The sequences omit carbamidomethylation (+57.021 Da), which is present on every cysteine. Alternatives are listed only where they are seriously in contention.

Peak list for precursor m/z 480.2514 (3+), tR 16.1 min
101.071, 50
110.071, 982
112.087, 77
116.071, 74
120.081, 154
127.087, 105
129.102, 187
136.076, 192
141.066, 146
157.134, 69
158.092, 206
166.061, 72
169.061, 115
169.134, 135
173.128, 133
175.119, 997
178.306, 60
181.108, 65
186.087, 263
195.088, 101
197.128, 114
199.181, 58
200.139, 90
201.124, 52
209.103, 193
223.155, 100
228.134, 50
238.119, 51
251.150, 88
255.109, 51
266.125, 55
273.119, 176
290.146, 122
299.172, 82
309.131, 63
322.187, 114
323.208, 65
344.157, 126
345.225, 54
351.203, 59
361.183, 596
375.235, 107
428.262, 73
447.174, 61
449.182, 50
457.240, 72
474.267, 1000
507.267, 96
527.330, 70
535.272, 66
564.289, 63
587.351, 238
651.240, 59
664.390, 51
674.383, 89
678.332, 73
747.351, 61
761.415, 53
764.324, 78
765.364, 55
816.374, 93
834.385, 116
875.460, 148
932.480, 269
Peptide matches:
- ANIAHGNSSILADR	firm
Modifications: none
Elemental formula: C59H99N21O21
Error: -0.0 ppm
Matched intensity: 74%
Bonds covered: 12 of 13
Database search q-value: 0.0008
From protein: C-1-tetrahydrofolate synthase, cytoplasmic (O3P69_012202, A0AAW0TC43)
Organism: Scylla paramamosain
Peptide ends: one end was not made by the enzyme
Assigned peaks: 175.12 [y1] | 290.15 [y2] | 361.18 [y3] | 474.27 [y4] | 587.35 [y5] | 674.38 [y6] | 761.42 [y7] | 875.46 [y8] | 932.48 [y9] | 535.27 [y10^2] | 186.09 [b2] | 299.17 [b3] | 507.27 [b5] | 564.29 [b6] | 678.33 [b7] | 765.36 [b8] | 273.12 [y2-NH3] | 344.16 [y3-NH3] | 457.24 [y4-NH3] | 169.06 [b2-NH3] | 747.35 [b8-H2O] | 834.39 [b9-H2O] | 158.09 [a2] | 173.13 [int(SI-CO)] | 181.11 [int(AH-CO)] | 195.09 [int(HG)] | 200.14 [int(NI-CO)] | 201.12 [int(SI)] | 209.10 [int(AH)] | 228.13 [int(NI)] | 266.13 [int(AHG)] | 309.13 [int(HGN)] | 322.19 [int(IAH)] | 110.07 [H immonium] | 112.09 [R-NH3 immonium]

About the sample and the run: Species: Scylla paramamosain. The peptides come from proteins digested with trypsin. Instrument and fragmentation method: Orbitrap Fusion Lumos, HCD.